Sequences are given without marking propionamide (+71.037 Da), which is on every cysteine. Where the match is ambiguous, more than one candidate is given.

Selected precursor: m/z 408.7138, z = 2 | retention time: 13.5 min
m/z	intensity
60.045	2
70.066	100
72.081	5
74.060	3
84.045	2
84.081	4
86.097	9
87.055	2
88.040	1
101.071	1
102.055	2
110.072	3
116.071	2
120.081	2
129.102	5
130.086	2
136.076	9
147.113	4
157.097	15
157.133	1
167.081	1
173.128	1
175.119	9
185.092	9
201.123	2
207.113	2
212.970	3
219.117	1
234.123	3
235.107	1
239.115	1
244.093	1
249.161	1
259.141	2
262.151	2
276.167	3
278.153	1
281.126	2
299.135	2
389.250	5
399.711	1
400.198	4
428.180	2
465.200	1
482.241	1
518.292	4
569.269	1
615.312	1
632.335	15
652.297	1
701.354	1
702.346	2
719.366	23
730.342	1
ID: PSNEITR
Assignment confidence: very high, 99%
PTMs: none
Chemical formula: C33H57N11O13
Calculated monoisotopic mass: 815.4137 Da
Error: -0.8 ppm
Bond coverage: 6 of 6
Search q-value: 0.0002
From protein: Cordon-bleu WH2 repeat protein like 1 (COBLL1, A0A3Q1NNE9)
Position in protein: 796-802
Taxon: Bos taurus
Observed mass: 815.413 Da
Order not shown by the fragments: none
Assigned peaks: {"Imm-P": 70.07, "y6": 719.37, "y5": 632.34, "a2": 157.10, "b2": 185.09, "y1": 175.12, "Imm-L/I": 86.10, "y3": 389.25, "y4": 518.29, "precursor-NH3²⁺": 400.20, "Imm-T": 74.06, "y2": 276.17, "b4": 428.18, "Imm-E": 102.06, "y2-NH3": 259.14, "Imm-N": 87.06, "b3-H2O": 281.13, "Imm-S": 60.05, "y6-NH3": 702.35, "Imm-E-H2O": 84.05, "b3": 299.14, "b2-H2O": 167.08, "precursor-H2O²⁺": 399.71, "y6-H2O": 701.35, "y5-NH3": 615.31, "internal-NE": 244.09}

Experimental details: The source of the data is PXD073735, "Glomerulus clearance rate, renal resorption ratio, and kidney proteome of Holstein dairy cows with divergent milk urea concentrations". Source organism: Bos taurus. For digestion, trypsin was used. MS instrument: Q Exactive HF.